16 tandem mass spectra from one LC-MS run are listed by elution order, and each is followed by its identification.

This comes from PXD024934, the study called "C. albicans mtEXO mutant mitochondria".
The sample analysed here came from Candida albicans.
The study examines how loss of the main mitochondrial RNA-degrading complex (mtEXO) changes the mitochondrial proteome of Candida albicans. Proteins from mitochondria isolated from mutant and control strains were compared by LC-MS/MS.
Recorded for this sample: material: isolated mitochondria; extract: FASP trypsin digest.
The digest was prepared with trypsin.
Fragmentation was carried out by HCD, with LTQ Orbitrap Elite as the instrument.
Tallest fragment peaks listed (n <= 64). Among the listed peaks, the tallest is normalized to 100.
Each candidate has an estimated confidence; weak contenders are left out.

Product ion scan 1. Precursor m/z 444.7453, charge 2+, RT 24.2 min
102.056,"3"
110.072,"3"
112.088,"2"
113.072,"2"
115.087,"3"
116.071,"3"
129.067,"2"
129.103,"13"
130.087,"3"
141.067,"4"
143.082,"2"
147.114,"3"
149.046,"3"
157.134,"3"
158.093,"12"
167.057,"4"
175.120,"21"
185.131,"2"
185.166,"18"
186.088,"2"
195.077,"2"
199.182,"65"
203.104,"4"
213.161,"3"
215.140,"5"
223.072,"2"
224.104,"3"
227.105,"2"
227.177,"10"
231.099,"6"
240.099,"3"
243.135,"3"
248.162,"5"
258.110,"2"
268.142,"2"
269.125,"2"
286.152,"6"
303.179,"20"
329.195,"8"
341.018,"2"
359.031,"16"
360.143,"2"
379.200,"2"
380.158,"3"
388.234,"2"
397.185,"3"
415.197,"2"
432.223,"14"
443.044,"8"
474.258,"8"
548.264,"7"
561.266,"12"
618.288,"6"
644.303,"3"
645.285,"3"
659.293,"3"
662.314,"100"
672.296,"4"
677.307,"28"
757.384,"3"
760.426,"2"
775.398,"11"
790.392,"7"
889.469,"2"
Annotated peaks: 175.120 [y1 +R], 303.179 [y2 +Q], 432.223 [y3 +E], 561.266 [y4 +E], 662.314 [y5 +T], 775.398 [y6 +I], 227.177 [b2 +LI], 158.093 [y1-NH3], 286.152 [y2-NH3], 415.197 [y3-NH3], 644.303 [y5-H2O], 645.285 [y5-NH3], 757.384 [y6-H2O], 379.200 [y6-H2O++], 199.182 [a2], 203.104 [TE-CO internal], 215.140 [IT internal], 231.099 [TE internal], 240.099 [EQ-H2O internal], 258.110 [EQ internal], 360.143 [TEE internal], 102.056 [immonium E], 112.088 [immonium R-NH3]
Peptide matches: {"LITEEQR": "very strong, 99%"}
Likely co-fragmented peptide: VIEC[+57.0215]NVR (2+, m/z 445.23): 213.161 [b2], 388.234 [y3], 548.264 [y4], 677.307 [y5], 790.392 [y6]

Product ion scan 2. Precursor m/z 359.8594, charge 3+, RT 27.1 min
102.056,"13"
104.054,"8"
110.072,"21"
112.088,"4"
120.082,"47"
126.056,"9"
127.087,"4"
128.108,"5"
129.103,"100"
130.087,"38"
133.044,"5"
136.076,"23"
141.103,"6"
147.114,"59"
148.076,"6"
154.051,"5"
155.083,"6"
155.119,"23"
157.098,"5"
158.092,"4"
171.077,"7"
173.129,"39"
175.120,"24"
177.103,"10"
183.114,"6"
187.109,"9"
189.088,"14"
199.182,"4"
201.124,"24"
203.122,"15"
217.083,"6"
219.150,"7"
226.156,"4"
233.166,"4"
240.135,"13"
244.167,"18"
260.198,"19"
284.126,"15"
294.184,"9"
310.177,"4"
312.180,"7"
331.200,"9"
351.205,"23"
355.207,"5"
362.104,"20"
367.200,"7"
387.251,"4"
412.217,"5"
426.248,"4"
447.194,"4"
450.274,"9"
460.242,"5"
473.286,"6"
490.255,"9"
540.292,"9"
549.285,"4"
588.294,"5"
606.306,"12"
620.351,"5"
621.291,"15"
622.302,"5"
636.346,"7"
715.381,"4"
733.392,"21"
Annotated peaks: 147.114 [y1 +K], 294.184 [y2 +F], 351.205 [y3 +G], 450.274 [y4 +V], 733.392 [y7 +PGE], 367.200 [y7++], 217.083 [b2 +SE], 129.103 [y1-H2O], 130.087 [y1-NH3], 715.381 [y7-H2O], 189.088 [a2], 284.126 [PGE internal], 102.056 [immonium E], 120.082 [immonium F]
Peptide matches: {"SEKPGEVGFK": "very strong, 99%"}

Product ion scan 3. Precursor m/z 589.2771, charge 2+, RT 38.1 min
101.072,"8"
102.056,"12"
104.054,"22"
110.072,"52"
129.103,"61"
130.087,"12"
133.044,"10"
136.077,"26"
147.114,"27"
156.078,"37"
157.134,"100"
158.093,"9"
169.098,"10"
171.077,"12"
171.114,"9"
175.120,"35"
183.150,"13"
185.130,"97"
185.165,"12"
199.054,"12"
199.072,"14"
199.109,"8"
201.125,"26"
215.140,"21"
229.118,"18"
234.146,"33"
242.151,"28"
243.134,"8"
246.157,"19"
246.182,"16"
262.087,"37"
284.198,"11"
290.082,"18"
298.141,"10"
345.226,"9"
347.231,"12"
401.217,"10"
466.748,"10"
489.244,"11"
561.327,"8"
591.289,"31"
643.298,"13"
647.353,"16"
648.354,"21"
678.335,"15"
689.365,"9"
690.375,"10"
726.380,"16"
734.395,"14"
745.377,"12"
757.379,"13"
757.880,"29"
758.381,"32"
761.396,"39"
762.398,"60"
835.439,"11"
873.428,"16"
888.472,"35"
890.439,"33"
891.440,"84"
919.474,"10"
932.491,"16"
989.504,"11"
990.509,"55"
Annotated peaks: 147.114 [y1 +K], 246.182 [y2 +V], 678.335 [y6], 888.472 [y8 +PL], 290.082 [b2 +C[+57.0215]E], 129.103 [y1-H2O], 130.087 [y1-NH3], 133.044 [a1], 262.087 [a2], 102.056 [immonium E]
Peptide matches: {"C[+57.0215]EPLSETDVK": "strong, 90%"}

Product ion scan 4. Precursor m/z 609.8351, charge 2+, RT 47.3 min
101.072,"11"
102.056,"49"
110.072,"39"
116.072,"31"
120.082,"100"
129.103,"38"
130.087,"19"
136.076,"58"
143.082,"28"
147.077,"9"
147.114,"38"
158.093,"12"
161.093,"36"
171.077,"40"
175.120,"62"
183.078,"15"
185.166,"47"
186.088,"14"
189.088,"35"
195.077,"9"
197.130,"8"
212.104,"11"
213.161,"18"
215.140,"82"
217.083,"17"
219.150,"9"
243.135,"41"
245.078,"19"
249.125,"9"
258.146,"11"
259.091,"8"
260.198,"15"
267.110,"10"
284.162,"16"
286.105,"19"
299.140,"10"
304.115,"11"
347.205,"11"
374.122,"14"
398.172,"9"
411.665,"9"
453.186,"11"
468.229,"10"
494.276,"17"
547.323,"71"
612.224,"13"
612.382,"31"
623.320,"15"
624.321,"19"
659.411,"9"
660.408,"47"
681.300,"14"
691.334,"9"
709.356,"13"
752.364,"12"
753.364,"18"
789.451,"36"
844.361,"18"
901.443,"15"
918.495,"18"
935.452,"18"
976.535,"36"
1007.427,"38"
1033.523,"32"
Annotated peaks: 147.114 [y1 +K], 260.198 [y2 +L], 659.411 [y6], 976.535 [y9 +STE], 243.135 [b2 +LE], 129.103 [y1-H2O], 130.087 [y1-NH3], 215.140 [a2], 102.056 [immonium E]
Peptide matches: {"LESTENTAILK": "strong, 90%"}

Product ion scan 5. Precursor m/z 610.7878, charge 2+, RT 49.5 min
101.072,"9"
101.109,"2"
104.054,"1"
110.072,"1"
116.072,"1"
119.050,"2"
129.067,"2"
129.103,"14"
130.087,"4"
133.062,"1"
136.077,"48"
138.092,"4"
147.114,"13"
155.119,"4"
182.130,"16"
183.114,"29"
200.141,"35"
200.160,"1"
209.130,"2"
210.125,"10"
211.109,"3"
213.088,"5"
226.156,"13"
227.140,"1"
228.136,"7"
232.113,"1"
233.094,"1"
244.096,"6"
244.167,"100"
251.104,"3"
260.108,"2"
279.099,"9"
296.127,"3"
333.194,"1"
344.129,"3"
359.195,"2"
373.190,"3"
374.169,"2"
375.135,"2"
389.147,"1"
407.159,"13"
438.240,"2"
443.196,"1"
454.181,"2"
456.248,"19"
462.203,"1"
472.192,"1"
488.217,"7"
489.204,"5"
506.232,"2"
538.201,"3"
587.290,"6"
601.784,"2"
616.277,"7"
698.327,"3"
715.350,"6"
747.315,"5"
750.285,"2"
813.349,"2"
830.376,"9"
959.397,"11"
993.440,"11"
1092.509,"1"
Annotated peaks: 147.114 [y1 +K], 244.167 [y2 +P], 359.195 [y3 +D], 456.248 [y4 +P], 587.290 [y5 +M], 715.350 [y6 +Q], 830.376 [y7 +D], 993.440 [y8 +Y], 1092.509 [y9 +V], 228.136 [b2 +QV], 506.232 [b4 +YD], 129.103 [y1-H2O], 130.087 [y1-NH3], 226.156 [y2-H2O], 227.140 [y2-NH3], 438.240 [y4-H2O], 698.327 [y6-NH3], 813.349 [y7-NH3], 210.125 [b2-H2O], 211.109 [b2-NH3], 373.190 [b3-H2O], 374.169 [b3-NH3], 488.217 [b4-H2O], 489.204 [b4-NH3], 616.277 [b5-H2O], 747.315 [b6-H2O], 959.397 [b8-H2O], 101.072 [a1], 200.141 [a2], 601.784 [p-H2O++], 213.088 [PD internal], 232.113 [QM-CO internal], 244.096 [DQ internal], 251.104 [YD-CO internal], 260.108 [QM internal], 279.099 [YD internal], 344.129 [MPD internal], 375.135 [DQM internal], 407.159 [YDQ internal], 472.192 [DQMP internal], 538.201 [YDQM internal], 101.109 [immonium K], 104.054 [immonium M], 136.077 [immonium Y]
Peptide matches: {"QVYDQMPDPK": "very strong, 99%"}

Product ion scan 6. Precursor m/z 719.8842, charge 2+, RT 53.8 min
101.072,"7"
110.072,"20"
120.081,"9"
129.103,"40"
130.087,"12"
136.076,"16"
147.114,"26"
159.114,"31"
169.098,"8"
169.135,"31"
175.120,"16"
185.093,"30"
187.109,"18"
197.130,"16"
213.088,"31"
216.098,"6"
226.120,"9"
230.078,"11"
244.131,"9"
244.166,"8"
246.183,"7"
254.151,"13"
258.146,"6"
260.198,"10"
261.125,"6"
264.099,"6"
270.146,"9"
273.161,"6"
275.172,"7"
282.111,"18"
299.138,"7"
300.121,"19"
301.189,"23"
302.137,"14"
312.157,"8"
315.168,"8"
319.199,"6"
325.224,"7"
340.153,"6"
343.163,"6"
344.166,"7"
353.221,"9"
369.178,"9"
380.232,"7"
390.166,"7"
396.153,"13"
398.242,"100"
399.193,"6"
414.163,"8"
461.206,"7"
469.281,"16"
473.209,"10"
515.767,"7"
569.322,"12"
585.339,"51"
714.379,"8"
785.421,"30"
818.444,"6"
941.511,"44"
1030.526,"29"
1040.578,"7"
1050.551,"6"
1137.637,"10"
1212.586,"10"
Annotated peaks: 147.114 [y1 +K], 275.172 [y2 +Q], 585.339 [y6], 714.379 [y7 +E], 785.421 [y8 +A], 941.511 [y10 +GV], 1040.578 [y11 +V], 1137.637 [y12 +P], 569.322 [y12++], 187.109 [b2 +SV], 302.137 [b3 +D], 399.193 [b4 +P], 129.103 [y1-H2O], 130.087 [y1-NH3], 258.146 [y2-NH3], 169.098 [b2-H2O], 159.114 [a2], 254.151 [PVG internal], 312.157 [VDP internal], 353.221 [PVGV internal], 369.178 [DPVG internal], 101.072 [immonium Q]
Peptide matches: {"SVDPVGVAEPGGVQK": "very strong, 99%"}

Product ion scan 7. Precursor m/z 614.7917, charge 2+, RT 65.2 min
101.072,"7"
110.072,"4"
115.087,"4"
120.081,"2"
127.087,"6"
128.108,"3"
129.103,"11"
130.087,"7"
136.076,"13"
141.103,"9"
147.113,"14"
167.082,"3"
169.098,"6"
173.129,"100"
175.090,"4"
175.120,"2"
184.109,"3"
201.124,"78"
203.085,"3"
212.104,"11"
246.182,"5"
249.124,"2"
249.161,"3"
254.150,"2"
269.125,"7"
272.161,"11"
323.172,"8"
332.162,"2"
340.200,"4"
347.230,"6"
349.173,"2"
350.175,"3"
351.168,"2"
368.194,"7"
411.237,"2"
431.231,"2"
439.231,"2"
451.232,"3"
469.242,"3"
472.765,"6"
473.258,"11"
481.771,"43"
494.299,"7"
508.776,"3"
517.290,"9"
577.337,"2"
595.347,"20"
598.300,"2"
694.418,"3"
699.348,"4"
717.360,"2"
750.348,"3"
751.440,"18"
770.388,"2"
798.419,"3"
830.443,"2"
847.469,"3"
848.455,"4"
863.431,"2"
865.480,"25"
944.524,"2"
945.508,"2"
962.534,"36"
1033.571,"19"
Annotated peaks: 147.113 [y1 +K], 349.173 [y3 +SD], 750.348 [y6 +C[+57.0215]QI], 863.431 [y7 +L], 203.085 [b2 +AM], 129.103 [y1-H2O], 130.087 [y1-NH3], 175.090 [a2], 101.072 [immonium Q], 136.076 [immonium Y]
Peptide matches: {"AMYLC[+57.0215]QISDK": "strong, 90%"}

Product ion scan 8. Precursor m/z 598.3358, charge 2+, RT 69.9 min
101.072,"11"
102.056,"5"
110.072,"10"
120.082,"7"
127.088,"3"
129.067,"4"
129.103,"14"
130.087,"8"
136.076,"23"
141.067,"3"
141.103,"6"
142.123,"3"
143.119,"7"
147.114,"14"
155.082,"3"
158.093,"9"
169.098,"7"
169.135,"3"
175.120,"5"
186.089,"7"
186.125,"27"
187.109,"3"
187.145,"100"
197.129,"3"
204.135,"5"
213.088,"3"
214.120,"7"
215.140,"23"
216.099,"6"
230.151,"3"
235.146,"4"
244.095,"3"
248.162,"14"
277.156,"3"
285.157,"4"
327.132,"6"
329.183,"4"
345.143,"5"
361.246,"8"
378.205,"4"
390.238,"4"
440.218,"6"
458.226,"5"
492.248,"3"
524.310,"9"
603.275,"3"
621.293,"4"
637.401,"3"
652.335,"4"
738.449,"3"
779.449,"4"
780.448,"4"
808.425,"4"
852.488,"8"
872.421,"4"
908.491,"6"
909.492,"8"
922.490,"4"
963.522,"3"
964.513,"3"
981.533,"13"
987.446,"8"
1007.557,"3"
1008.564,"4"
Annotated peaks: 147.114 [y1 +K], 248.162 [y2 +T], 361.246 [y3 +I], 524.310 [y4 +Y], 637.401 [y5 +L], 738.449 [y6 +T], 852.488 [y7 +N], 981.533 [y8 +E], 215.140 [b2 +TL], 458.226 [b4 +EN], 129.103 [y1-H2O], 130.087 [y1-NH3], 230.151 [y2-H2O], 963.522 [y8-H2O], 964.513 [y8-NH3], 197.129 [b2-H2O], 440.218 [b4-H2O], 187.145 [a2], 216.099 [NT internal], 244.095 [EN internal], 277.156 [LY internal], 327.132 [ENT-H2O internal], 329.183 [NTL internal], 345.143 [ENT internal], 378.205 [TLY internal], 390.238 [LYI internal], 492.248 [NTLY internal], 102.056 [immonium E], 136.076 [immonium Y]
Peptide matches: {"TLENTLYITK": "very strong, 99%"}

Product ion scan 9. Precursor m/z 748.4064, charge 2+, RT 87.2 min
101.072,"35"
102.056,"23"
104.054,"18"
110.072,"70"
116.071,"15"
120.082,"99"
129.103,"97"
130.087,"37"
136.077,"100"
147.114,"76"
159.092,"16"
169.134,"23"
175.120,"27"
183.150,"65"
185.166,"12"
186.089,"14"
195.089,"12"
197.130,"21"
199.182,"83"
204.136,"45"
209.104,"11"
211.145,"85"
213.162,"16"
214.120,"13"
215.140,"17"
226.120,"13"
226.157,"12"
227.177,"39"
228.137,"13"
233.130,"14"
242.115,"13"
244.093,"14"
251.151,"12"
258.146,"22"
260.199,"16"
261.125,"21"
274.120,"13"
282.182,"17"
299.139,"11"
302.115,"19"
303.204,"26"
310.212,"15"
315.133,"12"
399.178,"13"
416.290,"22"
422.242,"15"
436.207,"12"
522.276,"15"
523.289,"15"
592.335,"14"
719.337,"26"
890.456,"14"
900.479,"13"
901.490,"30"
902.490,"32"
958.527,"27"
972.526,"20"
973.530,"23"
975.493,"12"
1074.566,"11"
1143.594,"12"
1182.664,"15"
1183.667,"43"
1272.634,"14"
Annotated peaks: 147.114 [y1 +K], 422.242 [y3 +FQ], 226.157 [b2 +KP], 1074.566 [b9], 129.103 [y1-H2O], 130.087 [y1-NH3], 258.146 [y2-NH3], 101.072 [immonium Q], 104.054 [immonium M], 120.082 [immonium F], 136.077 [immonium Y]
Peptide matches: {"KPYMINDLVFQK": "strong, 90%"}

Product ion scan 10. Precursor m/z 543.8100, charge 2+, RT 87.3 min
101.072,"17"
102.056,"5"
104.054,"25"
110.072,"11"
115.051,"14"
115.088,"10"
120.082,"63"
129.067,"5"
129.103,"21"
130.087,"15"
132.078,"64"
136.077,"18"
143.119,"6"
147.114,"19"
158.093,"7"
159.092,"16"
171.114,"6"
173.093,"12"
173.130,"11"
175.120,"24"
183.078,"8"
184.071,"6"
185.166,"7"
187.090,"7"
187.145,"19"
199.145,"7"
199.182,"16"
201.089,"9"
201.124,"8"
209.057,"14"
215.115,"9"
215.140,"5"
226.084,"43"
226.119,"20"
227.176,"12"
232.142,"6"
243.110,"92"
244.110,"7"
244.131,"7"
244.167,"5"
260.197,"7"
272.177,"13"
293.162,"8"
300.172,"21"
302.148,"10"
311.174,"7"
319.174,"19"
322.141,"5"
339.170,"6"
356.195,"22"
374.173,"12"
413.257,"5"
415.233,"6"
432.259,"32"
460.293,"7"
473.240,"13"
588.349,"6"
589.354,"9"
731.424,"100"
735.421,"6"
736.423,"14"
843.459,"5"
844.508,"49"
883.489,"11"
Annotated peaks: 175.120 [y1 +R], 232.142 [y2 +G], 319.174 [y3 +S], 432.259 [y4 +I], 731.424 [y6 +WI], 844.508 [y7 +I], 243.110 [b2 +NQ], 356.195 [b3 +I], 158.093 [y1-NH3], 302.148 [y3-NH3], 415.233 [y4-NH3], 226.084 [b2-NH3], 339.170 [b3-NH3], 215.115 [a2], 173.130 [IS-CO internal], 199.182 [II-CO internal], 201.124 [IS internal], 227.176 [II internal], 272.177 [IW-CO internal], 300.172 [IW internal], 413.257 [IWI internal], 101.072 [immonium Q], 159.092 [immonium W]
Peptide matches: {"NQIWIISGR": "very strong, 99%"}

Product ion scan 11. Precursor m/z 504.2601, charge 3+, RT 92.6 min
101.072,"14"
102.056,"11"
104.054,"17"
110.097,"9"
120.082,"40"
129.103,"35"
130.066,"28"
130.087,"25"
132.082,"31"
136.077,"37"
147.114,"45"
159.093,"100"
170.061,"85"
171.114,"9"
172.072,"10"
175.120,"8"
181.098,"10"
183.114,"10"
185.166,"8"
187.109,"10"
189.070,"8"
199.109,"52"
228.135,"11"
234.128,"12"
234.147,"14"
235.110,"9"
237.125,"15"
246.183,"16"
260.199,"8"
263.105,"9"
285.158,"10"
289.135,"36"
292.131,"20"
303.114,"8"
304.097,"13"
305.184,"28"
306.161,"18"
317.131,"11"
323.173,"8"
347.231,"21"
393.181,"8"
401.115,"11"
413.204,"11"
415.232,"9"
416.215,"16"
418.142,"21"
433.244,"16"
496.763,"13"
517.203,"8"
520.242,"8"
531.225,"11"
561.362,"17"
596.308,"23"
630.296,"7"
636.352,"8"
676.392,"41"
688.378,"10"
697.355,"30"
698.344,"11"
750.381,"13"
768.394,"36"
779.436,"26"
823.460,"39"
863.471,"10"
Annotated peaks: 147.114 [y1 +K], 234.147 [y2 +S], 305.184 [y3 +A], 433.244 [y4 +Q], 596.308 [y5 +Y], 697.355 [y6 +T], 768.394 [y7 +A], 228.135 [b2 +IN], 285.158 [b3 +G], 531.225 [b5 +MD], 630.296 [b6 +V], 129.103 [y1-H2O], 130.087 [y1-NH3], 415.232 [y4-H2O], 416.215 [y4-NH3], 750.381 [y7-H2O], 863.471 [y8-H2O], 303.114 [NGM internal], 304.097 [GMD internal], 393.181 [TYQ internal], 418.142 [NGMD internal], 101.072 [immonium Q], 104.054 [immonium M], 136.077 [immonium Y]
Peptide matches: {"INGMDVLATYQASK": "very strong, 99%"}

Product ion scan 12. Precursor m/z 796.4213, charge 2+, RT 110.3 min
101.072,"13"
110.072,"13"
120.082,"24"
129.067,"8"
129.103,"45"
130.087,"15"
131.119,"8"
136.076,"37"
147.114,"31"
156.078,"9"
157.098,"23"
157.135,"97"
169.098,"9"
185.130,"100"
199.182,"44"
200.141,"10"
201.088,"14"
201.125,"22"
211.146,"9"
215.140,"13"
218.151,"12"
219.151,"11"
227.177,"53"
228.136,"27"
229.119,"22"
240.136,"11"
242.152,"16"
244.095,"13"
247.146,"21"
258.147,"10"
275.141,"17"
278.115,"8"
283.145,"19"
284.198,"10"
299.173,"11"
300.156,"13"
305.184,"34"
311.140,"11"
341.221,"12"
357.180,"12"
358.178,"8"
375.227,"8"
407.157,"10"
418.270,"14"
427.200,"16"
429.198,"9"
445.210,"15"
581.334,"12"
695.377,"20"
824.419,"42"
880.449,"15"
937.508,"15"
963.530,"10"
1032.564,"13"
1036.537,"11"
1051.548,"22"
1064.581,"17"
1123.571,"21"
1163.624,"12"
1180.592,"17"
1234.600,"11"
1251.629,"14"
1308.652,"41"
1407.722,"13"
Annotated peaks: 147.114 [y1 +K], 218.151 [y2 +A], 305.184 [y3 +S], 418.270 [y4 +L], 581.334 [y5 +Y], 695.377 [y6 +N], 824.419 [y7 +E], 937.508 [y8 +I], 1051.548 [y9 +N], 1180.592 [y10 +E], 1251.629 [y11 +A], 1308.652 [y12 +G], 1407.722 [y13 +V], 185.130 [b2 +AI], 284.198 [b3 +V], 341.221 [b4 +G], 129.103 [y1-H2O], 130.087 [y1-NH3], 200.141 [y2-H2O], 201.125 [y2-NH3], 1234.600 [y11-NH3], 880.449 [b9-NH3], 157.135 [a2], 101.072 [GA-CO internal], 129.067 [GA internal], 157.098 [VG internal], 201.088 [AE internal], 228.136 [NI internal], 244.095 [EN internal], 278.115 [NY internal], 357.180 [ENI internal], 407.157 [ENY internal], 136.076 [immonium Y]
Peptide matches: {"AIVGAENIENYLSAK": "very strong, 99%"}

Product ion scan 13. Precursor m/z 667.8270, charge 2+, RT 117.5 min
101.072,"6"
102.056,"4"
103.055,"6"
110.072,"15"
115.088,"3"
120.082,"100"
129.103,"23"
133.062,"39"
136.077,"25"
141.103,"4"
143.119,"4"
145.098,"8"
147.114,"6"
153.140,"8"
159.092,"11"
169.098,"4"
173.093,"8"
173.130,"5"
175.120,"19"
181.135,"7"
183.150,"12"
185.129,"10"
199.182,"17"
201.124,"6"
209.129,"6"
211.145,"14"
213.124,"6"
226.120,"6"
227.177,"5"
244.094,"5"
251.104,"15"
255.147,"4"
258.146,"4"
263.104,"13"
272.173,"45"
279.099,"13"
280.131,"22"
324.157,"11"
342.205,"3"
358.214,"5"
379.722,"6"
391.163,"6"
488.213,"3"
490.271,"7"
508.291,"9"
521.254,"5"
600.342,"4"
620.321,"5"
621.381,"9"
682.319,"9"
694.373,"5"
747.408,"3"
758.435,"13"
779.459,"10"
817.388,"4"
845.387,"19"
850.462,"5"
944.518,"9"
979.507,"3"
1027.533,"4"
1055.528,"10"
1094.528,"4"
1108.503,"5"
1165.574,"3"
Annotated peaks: 133.062 [y1 +N], 280.131 [y2 +F], 490.271 [y4 +PL], 682.319 [b5], 845.387 [b6 +Y], 1055.528 [b8 +PL], 263.104 [y2-NH3], 817.388 [a6], 1027.533 [a8], 358.214 [PLF internal], 391.163 [NEF internal], 102.056 [immonium E], 120.082 [immonium F], 136.077 [immonium Y]
Peptide matches: {"KYNEFYPLFN": "strong, 90%"}

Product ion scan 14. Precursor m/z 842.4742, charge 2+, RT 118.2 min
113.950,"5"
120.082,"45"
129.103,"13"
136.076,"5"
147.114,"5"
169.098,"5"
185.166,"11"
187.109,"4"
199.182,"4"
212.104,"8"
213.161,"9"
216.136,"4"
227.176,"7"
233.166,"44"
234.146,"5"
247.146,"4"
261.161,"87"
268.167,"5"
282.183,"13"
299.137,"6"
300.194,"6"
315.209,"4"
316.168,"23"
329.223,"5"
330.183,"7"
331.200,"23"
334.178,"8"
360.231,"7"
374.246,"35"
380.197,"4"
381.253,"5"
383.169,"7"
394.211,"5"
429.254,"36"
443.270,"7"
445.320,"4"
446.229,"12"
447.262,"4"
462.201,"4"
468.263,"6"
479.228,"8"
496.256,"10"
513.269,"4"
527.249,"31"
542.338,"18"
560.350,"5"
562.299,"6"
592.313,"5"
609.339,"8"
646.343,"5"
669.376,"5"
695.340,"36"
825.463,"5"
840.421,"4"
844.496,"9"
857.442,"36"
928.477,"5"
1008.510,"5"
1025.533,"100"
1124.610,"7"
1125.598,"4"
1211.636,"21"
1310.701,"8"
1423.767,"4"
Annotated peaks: 147.114 [y1 +K], 234.146 [y2 +S], 331.200 [y3 +P], 446.229 [y4 +D], 646.343 [y6 +SI], 857.442 [y8 +PN], 928.477 [y9 +A], 1025.533 [y10 +P], 513.269 [y10++], 1124.610 [y11 +V], 1211.636 [y12 +S], 1310.701 [y13 +V], 261.161 [b2 +FL], 374.246 [b3 +L], 560.350 [b5 +VS], 129.103 [y1-H2O], 216.136 [y2-H2O], 840.421 [y8-NH3], 1008.510 [y10-NH3], 542.338 [b5-H2O], 233.166 [a2], 169.098 [PA internal], 185.166 [LV-CO internal], 187.109 [VS internal], 199.182 [LL-CO internal], 212.104 [PN internal], 213.161 [LV internal], 227.176 [LL internal], 268.167 [VPA internal], 282.183 [LVS-H2O internal], 299.137 [PNS internal], 300.194 [LVS internal], 380.197 [PAPN internal], 527.249 [PNSID internal], 120.082 [immonium F]
Peptide matches: {"FLLVSVPAPNSIDPSK": "very strong, 99%"}

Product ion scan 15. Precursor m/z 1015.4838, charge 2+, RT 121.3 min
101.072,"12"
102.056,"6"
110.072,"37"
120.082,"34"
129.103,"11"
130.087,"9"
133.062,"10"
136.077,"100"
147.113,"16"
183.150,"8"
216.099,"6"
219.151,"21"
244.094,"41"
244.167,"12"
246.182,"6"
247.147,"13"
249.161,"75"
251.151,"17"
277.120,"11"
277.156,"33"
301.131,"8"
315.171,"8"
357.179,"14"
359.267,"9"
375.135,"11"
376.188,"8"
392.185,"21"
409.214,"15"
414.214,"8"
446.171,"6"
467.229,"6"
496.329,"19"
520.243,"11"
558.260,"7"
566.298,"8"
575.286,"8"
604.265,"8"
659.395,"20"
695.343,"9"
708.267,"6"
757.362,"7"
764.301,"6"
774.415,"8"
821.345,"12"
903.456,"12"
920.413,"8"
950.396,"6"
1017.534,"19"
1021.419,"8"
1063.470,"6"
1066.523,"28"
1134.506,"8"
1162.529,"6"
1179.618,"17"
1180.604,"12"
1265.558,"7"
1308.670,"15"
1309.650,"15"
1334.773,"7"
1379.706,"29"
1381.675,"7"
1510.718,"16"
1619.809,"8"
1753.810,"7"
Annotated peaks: 147.113 [y1 +K], 246.182 [y2 +V], 359.267 [y3 +L], 496.329 [y4 +H], 659.395 [y5 +Y], 774.415 [y6 +D], 903.456 [y7 +E], 1066.523 [y8 +Y], 1179.618 [y9 +L], 1308.670 [y10 +E], 1379.706 [y11 +A], 1510.718 [y12 +M], 1753.810 [y14 +DQ], 277.156 [b2 +YL], 392.185 [b3 +D], 520.243 [b4 +Q], 129.103 [y1-H2O], 130.087 [y1-NH3], 249.161 [a2], 216.099 [DQ-CO internal], 244.094 [DQ internal], 251.151 [HL internal], 301.131 [YH internal], 357.179 [LDQ internal], 375.135 [DQM internal], 414.214 [YHL internal], 446.171 [DQMA internal], 101.072 [immonium Q], 102.056 [immonium E], 110.072 [immonium H], 136.077 [immonium Y]
Peptide matches: {"YLDQMAELYEDYHLVK": "very strong, 99%"}

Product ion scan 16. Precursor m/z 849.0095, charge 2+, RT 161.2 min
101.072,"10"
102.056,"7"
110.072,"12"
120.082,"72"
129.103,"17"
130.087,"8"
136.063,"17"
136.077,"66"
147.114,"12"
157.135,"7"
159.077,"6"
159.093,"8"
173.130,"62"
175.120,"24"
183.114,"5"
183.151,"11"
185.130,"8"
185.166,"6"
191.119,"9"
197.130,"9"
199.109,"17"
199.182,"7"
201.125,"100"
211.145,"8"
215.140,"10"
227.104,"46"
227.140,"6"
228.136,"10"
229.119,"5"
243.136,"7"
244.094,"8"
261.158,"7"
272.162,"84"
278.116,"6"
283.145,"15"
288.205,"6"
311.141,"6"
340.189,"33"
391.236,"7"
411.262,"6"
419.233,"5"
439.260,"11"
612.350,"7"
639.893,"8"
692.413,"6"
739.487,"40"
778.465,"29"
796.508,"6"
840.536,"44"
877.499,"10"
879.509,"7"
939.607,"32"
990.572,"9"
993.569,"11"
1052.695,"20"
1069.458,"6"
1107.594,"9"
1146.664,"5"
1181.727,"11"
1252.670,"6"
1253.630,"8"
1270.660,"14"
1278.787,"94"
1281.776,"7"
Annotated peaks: 175.120 [y1 +R], 288.205 [y2 +L], 739.487 [y7], 840.536 [y8 +T], 939.607 [y9 +V], 1052.695 [y10 +L], 1181.727 [y11 +E], 1278.787 [y12 +P], 639.893 [y12++], 201.125 [b2 +SI], 272.162 [b3 +A], 419.233 [b4 +F], 183.114 [b2-H2O], 173.130 [a2], 391.236 [a4], 157.135 [IA-CO internal], 185.130 [IA internal], 199.109 [TP internal], 215.140 [EL-CO internal], 227.104 [PE internal], 243.136 [EL internal], 340.189 [PEL internal], 411.262 [LVTP internal], 439.260 [PELV internal], 102.056 [immonium E], 120.082 [immonium F]
Peptide matches: {"SIAFPELVTPAVLALR": "very strong, 99%"}